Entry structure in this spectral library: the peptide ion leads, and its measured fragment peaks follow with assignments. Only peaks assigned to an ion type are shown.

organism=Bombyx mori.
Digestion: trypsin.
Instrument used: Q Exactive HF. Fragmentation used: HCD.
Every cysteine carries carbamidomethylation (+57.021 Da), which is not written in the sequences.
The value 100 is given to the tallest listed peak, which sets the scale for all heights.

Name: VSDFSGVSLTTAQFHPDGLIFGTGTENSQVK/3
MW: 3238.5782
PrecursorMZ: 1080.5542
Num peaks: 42
120.081 55 Imm-F
129.103 26 y1-H2O
130.087 8 y1-NH3
147.113 14 y1
159.113 12 a2
169.098 39 b2-H2O
187.108 17 b2
235.108 18 internal-FS
284.125 22 b3-H2O
302.136 35 b3
350.135 10 internal-SDF
421.210 17 a4
449.205 9 b4
461.275 8 y4
518.226 8 b5-H2O
536.238 9 b5
575.248 12 b6-H2O
575.317 8 y5
593.258 21 b6
664.332 8 a7
674.315 8 b7-H2O
692.328 28 b7
862.431 13 y8
892.444 8 b9
900.454 8 y17++
973.989 8 y18++
1020.499 25 y10
1038.018 13 y19++
1073.537 14 y20++
1074.537 21 precursor-H2O+++
1124.057 20 y21++
1167.567 30 y11
1174.584 45 y22++
1231.127 26 y23++
1274.643 100 y24++
1280.652 11 y12
1324.177 15 y25++
1352.689 36 y26++
1396.206 33 y27++
1450.762 16 y14
1662.840 42 y16
1799.901 8 y17
Conf.: 0.99

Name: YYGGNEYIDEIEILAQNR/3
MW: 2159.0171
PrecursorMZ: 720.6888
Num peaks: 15
136.076 85 Imm-Y
175.119 30 y1
289.163 11 y2
299.140 14 a2
417.221 25 y3
488.256 100 y4
601.343 67 y5
684.263 10 b6
714.427 47 y6
843.471 58 y7
847.326 10 b7
956.554 10 y8
1200.625 10 y10
1204.481 27 b10
1446.609 22 b12
Conf.: 0.99

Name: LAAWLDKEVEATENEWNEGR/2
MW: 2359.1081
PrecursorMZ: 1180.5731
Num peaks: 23
159.092 100 Imm-W
175.120 42 y1
185.129 34 b2
232.141 46 y2
256.167 39 b3
414.251 29 a4
442.246 36 b4
475.228 50 y4
661.308 22 y5
904.395 22 y7
927.498 24 b8
1033.432 16 y8
1134.486 25 y9
1135.487 29 y9 isotope
1205.521 41 y10
1206.523 48 y10 isotope
1334.564 49 y11
1335.566 67 y11 isotope
1433.635 44 y12
1434.637 68 y12 isotope
1562.678 35 y13
1690.766 15 y14
1805.798 21 y15
Conf.: 0.99

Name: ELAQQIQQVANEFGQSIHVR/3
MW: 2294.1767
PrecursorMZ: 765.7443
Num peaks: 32
120.081 100 Imm-F
173.129 15 internal-SI-CO
175.119 42 y1
200.104 38 internal-AQ
201.124 18 internal-SI
215.140 80 a2
225.124 17 b2-H2O
242.150 17 internal-QI
243.134 40 b2
257.125 27 internal-QQ
296.162 17 b3-H2O
328.163 18 internal-AQQ
370.210 16 internal-QQI
411.248 25 y3
424.221 24 b4-H2O
552.278 22 b5-H2O
611.366 23 y5
629.321 18 y11++
742.887 15 y13++
759.733 18 precursor-H2O+++
760.066 32 precursor-NH3+++
796.445 60 y7
798.402 22 y14-NH3++
806.916 46 y14++
863.459 40 y15++
927.489 43 y16++
943.516 49 y8
991.516 18 y17++
1027.036 27 y18++
1186.601 35 y10
1257.638 52 y11
1356.706 19 y12
Conf.: 0.99